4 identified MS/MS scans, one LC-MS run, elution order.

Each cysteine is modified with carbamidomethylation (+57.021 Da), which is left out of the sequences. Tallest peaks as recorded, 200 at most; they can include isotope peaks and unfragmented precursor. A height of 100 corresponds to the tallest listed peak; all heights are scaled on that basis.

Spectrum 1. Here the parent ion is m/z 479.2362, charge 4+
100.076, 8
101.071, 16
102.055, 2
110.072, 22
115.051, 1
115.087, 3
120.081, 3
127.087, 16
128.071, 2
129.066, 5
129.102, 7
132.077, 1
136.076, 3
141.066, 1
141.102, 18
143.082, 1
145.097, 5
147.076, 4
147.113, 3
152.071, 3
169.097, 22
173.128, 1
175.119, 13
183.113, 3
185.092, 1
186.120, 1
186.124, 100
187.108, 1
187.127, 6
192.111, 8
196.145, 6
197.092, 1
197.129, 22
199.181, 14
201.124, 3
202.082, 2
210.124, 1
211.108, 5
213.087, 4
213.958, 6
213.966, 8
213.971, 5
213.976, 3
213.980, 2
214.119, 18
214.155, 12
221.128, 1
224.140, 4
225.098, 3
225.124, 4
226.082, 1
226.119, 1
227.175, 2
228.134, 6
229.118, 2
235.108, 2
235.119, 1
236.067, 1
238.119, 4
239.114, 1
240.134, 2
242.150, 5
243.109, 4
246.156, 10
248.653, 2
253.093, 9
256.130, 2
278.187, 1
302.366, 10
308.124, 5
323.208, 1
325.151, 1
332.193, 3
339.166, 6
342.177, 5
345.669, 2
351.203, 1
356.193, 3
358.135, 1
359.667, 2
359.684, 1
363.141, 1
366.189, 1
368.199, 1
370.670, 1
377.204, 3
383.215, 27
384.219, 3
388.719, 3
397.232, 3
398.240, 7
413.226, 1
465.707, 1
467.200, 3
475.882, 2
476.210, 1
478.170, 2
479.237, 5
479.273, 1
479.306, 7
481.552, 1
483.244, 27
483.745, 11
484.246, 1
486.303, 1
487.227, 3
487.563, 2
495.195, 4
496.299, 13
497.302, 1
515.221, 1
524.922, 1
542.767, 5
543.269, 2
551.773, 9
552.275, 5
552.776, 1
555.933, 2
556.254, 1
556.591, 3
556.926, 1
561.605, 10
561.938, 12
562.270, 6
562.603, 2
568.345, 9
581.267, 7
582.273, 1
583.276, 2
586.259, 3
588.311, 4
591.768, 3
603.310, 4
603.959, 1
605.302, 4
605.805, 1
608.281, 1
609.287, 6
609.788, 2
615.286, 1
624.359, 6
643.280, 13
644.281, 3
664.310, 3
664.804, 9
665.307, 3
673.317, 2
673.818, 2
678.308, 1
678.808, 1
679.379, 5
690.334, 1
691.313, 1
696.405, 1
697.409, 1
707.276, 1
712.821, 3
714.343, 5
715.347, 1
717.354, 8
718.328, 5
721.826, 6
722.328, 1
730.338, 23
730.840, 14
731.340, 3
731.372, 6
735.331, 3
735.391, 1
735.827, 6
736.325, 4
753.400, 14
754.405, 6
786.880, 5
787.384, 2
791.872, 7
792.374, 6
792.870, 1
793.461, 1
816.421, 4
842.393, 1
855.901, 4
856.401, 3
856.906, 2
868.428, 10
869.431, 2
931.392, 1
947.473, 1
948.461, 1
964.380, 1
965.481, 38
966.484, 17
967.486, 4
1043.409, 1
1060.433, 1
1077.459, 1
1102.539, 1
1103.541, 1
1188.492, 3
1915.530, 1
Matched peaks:
175.12,y1
246.16,y2
383.22,y3
192.11,y3++
496.30,y4
248.65,y4++
624.36,y5
753.40,y6
377.20,y6++
868.43,y7
965.48,y8
483.24,y8++
1102.54,y9
551.77,y9++
609.29,y10++
673.32,y11++
730.34,y12++
487.23,y12+++
786.88,y13++
524.92,y13+++
214.12,b2
342.18,b3
581.27,b10++
366.19,y3-NH3
735.39,y6-H2O
368.20,y6-H2O++
947.47,y8-H2O
948.46,y8-NH3
542.77,y9-H2O++
664.31,y11-H2O++
664.80,y11-NH3++
721.83,y12-NH3++
842.39,y14-NH3++
197.09,b2-NH3
325.15,b3-NH3
186.12,a2
479.24,p++++
185.09,int PD-CO
213.09,int PD
214.16,int QL-CO
225.10,int DH-CO
228.13,int VQ
235.12,int HP
242.15,int QL
243.11,int NQ
253.09,int DH
356.19,int QLN
358.14,int NQD
495.20,int NQDH
583.28,int PDEQL
101.07,imm. Q
102.06,imm. E
110.07,imm. H
187.13,a2 M+1
384.22,y3 M+1
483.75,y8++ M+1
484.25,y8++ M+2
487.56,y12+++ M+1
497.30,y4 M+1
543.27,y9-H2O++ M+1
552.28,y9++ M+1
552.78,y9++ M+2
609.79,y10++ M+1
665.31,y11-NH3++ M+1
673.82,y11++ M+1
722.33,y12-NH3++ M+1
730.84,y12++ M+1
731.34,y12++ M+2
754.41,y6 M+1
787.38,y13++ M+1
869.43,y7 M+1
966.48,y8 M+1
967.49,y8 M+2
1103.54,y9 M+1
Top hit: NVQLNQDHPDEQLHAR - secure, 99%
Formula: C79H124N28O28
Intensity explained: 55%
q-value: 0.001
Precursor neutral mass: 1912.916 Da
Order taken from the database: N1-V2
Probably mixed in: GDRGEAGPQGLPGPK [z=3] - y1 147.11, y4 398.24, b5 515.22, y6 568.35, b6 586.26, b7 643.28, y7 696.41, y8 793.46

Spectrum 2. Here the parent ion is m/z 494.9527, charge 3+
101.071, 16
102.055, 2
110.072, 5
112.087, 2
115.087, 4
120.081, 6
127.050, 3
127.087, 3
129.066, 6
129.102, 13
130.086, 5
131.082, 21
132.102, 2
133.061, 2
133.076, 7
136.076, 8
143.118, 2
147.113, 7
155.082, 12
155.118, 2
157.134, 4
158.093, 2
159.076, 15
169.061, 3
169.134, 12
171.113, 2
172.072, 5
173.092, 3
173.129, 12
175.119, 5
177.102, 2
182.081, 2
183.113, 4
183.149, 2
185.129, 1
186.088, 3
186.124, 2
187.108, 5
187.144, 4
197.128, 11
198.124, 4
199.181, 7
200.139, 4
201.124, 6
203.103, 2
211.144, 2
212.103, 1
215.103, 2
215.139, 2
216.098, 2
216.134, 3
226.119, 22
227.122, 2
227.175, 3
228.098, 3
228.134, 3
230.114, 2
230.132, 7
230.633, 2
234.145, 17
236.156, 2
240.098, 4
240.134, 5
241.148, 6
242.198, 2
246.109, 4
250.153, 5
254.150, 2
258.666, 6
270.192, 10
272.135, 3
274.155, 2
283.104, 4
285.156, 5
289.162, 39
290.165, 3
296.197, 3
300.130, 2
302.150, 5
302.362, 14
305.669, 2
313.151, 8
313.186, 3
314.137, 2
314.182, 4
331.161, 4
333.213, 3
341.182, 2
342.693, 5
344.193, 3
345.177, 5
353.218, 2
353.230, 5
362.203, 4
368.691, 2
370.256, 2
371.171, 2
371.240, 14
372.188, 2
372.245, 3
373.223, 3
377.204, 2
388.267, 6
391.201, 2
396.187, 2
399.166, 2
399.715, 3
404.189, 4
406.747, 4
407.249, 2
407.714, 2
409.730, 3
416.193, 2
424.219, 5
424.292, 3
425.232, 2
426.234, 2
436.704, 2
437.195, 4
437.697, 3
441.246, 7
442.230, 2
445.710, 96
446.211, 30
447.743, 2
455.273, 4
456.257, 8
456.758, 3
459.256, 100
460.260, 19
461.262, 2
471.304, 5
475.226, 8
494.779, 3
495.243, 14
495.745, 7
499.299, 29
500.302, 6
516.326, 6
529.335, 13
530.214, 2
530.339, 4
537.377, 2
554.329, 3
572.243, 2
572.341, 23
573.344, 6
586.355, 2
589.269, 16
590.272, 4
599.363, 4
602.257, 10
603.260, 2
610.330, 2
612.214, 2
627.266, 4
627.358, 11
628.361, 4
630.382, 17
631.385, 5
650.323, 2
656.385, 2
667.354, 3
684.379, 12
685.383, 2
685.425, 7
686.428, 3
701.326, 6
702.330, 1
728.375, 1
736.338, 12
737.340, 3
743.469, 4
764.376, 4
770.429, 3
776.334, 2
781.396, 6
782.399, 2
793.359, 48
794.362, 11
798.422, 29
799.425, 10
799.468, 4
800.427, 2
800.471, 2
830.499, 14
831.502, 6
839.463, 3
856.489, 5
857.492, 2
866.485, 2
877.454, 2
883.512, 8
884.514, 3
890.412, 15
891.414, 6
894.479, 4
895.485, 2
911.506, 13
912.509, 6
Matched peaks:
147.11,y1
234.15,y2
362.20,y3
459.26,y4
230.13,y4++
572.34,y5
685.43,y6
799.47,y7
856.49,y8
270.19,b2
371.24,b3
186.12,b3++
499.30,b4
250.15,b4++
627.36,b5
314.18,b5++
684.38,b6
342.69,b6++
798.42,b7
399.72,b7++
911.51,b8
456.26,b8++
129.10,y1-H2O
130.09,y1-NH3
216.13,y2-H2O
344.19,y3-H2O
345.18,y3-NH3
173.09,y3-NH3++
441.25,y4-H2O
442.23,y4-NH3
554.33,y5-H2O
839.46,y8-NH3
127.09,b2-NH3++
353.23,b3-H2O
241.15,b4-H2O++
610.33,b5-NH3
305.67,b5-NH3++
667.35,b6-NH3
781.40,b7-NH3
391.20,b7-NH3++
894.48,b8-NH3
447.74,b8-NH3++
242.20,a2
471.30,a4
599.36,a5
656.39,a6
770.43,a7
883.51,a8
285.16,int GNL
300.13,int QGN
313.15,int PQS
426.23,int LPQS
101.07,imm. Q
112.09,imm. R-NH3
230.63,y4++ M+1
372.25,b3 M+1
456.76,b8++ M+1
460.26,y4 M+1
461.26,y4 M+2
500.30,b4 M+1
573.34,y5 M+1
628.36,b5 M+1
685.38,b6 M+1
686.43,y6 M+1
782.40,b7-NH3 M+1
799.43,b7 M+1
800.43,b7 M+2
800.47,y7 M+1
857.49,y8 M+1
884.51,a8 M+1
895.49,b8-NH3 M+1
912.51,b8 M+1
Top hit: RITQQGNLLPQSK - secure, 99%
Formula: C63H111N21O20
Intensity explained: 40%
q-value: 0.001
Precursor neutral mass: 1481.836 Da
Order taken from the database: R1-I2

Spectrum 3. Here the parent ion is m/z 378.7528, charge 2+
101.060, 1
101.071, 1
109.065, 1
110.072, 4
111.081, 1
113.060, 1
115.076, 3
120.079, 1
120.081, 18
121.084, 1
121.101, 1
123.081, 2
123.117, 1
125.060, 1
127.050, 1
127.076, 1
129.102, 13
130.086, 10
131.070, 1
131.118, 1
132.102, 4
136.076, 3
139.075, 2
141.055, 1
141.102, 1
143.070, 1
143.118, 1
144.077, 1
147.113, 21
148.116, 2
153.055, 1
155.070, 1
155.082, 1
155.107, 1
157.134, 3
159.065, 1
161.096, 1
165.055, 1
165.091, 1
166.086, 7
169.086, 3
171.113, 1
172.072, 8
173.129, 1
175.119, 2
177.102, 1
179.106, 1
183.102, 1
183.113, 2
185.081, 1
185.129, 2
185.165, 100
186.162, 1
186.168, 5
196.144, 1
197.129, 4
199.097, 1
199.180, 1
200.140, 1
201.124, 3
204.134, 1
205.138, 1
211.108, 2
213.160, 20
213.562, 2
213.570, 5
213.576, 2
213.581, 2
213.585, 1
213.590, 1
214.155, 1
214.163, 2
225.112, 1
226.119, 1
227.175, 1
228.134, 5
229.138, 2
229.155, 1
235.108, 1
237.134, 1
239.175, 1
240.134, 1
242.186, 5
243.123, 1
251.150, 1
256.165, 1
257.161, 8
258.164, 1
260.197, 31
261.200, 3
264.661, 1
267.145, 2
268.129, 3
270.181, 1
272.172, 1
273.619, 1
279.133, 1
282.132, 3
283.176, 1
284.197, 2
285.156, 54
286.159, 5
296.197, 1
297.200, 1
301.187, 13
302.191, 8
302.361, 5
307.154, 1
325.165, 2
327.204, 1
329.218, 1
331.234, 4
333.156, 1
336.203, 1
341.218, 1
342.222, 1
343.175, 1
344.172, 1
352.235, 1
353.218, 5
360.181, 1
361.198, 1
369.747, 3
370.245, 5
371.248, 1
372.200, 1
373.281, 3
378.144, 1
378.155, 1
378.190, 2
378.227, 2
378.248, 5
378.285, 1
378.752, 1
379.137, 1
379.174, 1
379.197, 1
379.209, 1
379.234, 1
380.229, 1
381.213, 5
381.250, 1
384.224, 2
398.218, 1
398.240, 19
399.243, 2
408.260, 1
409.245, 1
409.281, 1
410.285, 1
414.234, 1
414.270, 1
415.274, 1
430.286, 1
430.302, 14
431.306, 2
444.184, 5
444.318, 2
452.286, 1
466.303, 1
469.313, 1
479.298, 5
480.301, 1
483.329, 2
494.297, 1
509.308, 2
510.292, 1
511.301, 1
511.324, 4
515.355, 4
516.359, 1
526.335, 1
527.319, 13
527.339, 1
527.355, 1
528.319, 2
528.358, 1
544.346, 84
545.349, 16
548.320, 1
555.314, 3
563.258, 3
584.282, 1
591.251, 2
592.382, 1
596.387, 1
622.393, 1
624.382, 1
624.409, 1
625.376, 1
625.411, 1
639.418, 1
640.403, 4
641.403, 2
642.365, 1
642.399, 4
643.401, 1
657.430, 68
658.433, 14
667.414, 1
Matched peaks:
147.11,y1
260.20,y2
373.28,y3
430.30,y4
544.35,y5
657.43,y6
329.22,y6++
213.16,b2
327.20,b3
384.22,b4
129.10,y1-H2O
130.09,y1-NH3
242.19,y2-H2O
527.32,y5-NH3
640.40,y6-NH3
479.30,b5-H2O
592.38,b6-H2O
185.17,a2
369.75,p-H2O++
378.75,p++
143.12,int GL-CO
144.08,int NG-CO
171.11,int GL
172.07,int NG
199.18,int LI-CO
200.14,int LN-CO
227.18,int LI
228.13,int LN
284.20,int GLI
285.16,int LNG
398.24,int LNGL
148.12,y1 M+1
186.17,a2 M+1
261.20,y2 M+1
286.16,int LNG M+1
399.24,int LNGL M+1
431.31,y4 M+1
480.30,b5-H2O M+1
528.32,y5-NH3 M+1
545.35,y5 M+1
641.40,y6-NH3 M+1
658.43,y6 M+1
Top hit: VLNGLIK - probable, 95%
Formula: C35H65N9O9
Intensity explained: 68%
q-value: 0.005
From protein: Malonyl CoA-acyl carrier protein transacylase (fabD, A0A378K8I7)
Precursor neutral mass: 755.491 Da
Order taken from the database: none

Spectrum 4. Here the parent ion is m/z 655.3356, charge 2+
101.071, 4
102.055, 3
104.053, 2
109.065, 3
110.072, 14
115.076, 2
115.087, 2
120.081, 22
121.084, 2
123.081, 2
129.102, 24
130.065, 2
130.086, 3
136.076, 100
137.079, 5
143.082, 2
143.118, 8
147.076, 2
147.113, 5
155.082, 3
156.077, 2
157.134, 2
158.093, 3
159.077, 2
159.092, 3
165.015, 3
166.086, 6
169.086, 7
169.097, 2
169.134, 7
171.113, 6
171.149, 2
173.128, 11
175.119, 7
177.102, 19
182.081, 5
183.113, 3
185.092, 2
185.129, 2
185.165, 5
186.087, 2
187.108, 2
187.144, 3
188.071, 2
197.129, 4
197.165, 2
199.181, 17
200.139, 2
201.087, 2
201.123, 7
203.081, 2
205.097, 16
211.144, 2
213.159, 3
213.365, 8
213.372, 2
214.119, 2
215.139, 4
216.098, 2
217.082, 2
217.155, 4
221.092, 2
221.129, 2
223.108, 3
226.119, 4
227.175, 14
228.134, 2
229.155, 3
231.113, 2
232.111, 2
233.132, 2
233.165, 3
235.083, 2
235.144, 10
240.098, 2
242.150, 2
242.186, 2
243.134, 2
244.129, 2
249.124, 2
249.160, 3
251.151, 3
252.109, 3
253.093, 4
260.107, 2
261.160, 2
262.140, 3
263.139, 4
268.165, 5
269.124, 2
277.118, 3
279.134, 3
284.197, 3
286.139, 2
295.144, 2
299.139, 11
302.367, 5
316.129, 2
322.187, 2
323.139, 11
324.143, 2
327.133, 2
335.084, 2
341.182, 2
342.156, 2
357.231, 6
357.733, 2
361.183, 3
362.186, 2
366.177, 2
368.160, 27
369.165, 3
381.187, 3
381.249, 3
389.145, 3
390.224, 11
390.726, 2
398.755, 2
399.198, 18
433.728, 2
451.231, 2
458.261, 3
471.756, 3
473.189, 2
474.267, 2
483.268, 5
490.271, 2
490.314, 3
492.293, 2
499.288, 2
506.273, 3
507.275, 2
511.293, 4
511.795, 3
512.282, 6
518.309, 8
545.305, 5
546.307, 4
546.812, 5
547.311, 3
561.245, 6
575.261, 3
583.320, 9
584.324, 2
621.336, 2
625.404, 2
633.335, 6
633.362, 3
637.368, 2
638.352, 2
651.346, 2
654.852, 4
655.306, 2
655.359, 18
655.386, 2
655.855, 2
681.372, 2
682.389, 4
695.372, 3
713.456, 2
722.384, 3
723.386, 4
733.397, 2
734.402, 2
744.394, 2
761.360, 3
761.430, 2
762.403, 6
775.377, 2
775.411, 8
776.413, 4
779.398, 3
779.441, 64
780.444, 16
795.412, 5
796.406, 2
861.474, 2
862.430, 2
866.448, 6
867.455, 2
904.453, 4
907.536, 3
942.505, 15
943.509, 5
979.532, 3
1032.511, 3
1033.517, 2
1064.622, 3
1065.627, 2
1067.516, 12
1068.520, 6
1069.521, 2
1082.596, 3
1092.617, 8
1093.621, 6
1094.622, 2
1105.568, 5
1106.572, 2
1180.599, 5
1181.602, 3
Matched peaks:
147.11,y1
262.14,y2
399.20,y3
512.28,y4
583.32,y5
682.39,y6
779.44,y7
390.22,y7++
942.51,y8
471.76,y8++
1105.57,y9
205.10,b2
368.16,b3
129.10,y1-H2O
130.09,y1-NH3
244.13,y2-H2O
381.19,y3-H2O
761.43,y7-H2O
177.10,a2
143.12,int VA-CO
157.13,int AI-CO
169.13,int PV-CO
171.11,int VA
185.13,int AI
197.13,int PV
251.15,int IH
253.09,int HD
268.17,int PVA
284.20,int VAI
299.14,int YY-CO
322.19,int AIH
327.13,int YY
366.18,int IHD
381.25,int PVAI
518.31,int PVAIH
633.34,int PVAIHD
110.07,imm. H
120.08,imm. F
136.08,imm. Y
121.08,imm. F M+1
137.08,imm. Y M+1
369.17,b3 M+1
390.73,y7++ M+1
584.32,y5 M+1
780.44,y7 M+1
943.51,y8 M+1
1106.57,y9 M+1
Top hit: GFYYPVAIHDK - secure, 99%
Formula: C64H88N14O16
Intensity explained: 49%
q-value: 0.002
From protein: Uncharacterized protein lpg1689 (lpg1689, P37033)
Precursor neutral mass: 1308.657 Da
Order taken from the database: G1-F2

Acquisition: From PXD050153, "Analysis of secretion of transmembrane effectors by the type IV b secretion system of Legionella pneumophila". Sample origin: Legionella pneumophila. Protein digestion was performed with trypsin. Peptides were fragmented with HCD and the spectra were recorded on Q Exactive.